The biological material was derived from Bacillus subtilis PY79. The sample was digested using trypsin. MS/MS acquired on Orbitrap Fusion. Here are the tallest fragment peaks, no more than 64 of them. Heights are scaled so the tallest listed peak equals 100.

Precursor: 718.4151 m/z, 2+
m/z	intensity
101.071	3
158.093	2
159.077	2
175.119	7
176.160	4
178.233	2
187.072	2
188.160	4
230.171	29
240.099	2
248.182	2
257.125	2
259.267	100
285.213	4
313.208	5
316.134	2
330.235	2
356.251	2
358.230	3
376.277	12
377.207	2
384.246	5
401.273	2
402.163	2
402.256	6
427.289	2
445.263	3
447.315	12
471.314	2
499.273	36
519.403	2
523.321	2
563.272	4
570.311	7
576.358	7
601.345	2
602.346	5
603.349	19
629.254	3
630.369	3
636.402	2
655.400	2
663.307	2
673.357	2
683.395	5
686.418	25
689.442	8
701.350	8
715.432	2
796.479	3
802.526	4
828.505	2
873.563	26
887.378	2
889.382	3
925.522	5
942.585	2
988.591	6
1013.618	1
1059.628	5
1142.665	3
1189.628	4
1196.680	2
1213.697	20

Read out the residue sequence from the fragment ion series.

Taking the precursor at m/z 718.4151 with its charge of 2+, we get a neutral mass of 1434.816 Da.

y series, read from the C-terminus, beginning at water plus a proton (19.018):
y1 376.277: +357.259 = K(+229.16)
y2 447.315: +71.038 = A
y3 576.358: +129.043 = E
y4 689.442: +113.084 = L/I
y5 802.526: +113.084 = L/I
y6 873.563: +71.037 = A
y7 988.591: +115.028 = D
y8 1059.628: +71.037 = A
Intact peptide (MH+) less the final y ion: 376.19 = M(+15.99) with the terminal +229.16

b series, N-terminal residue first, counted from a proton (1.007):
b1 377.207: +376.200 = M(+15.99) with the terminal +229.16
b 563.272: +186.065 = a gap that fits W, or A + D, or E + G (order open)

The spectrum matches (tmt)-M(ox)ADAILEAK(tmt), whose calculated mass is 1434.816 Da. Telling L from I takes more than these masses.

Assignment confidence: 99%
Peak annotations: 230.171 (tag ion) | 376.277 (y1) | 377.207 (b1) | 384.246 (b2-CH4SO) | 447.315 (y2) | 499.273 (b3-CH4SO) | 563.272 (b3) | 570.311 (b4-CH4SO) | 576.358 (y3) | 683.395 (b5-CH4SO) | 686.418 (parent-CH4SO^2+) | 689.442 (y4) | 796.479 (b6-CH4SO) | 802.526 (y5) | 873.563 (y6) | 925.522 (b7-CH4SO) | 988.591 (y7) | 1059.628 (y8)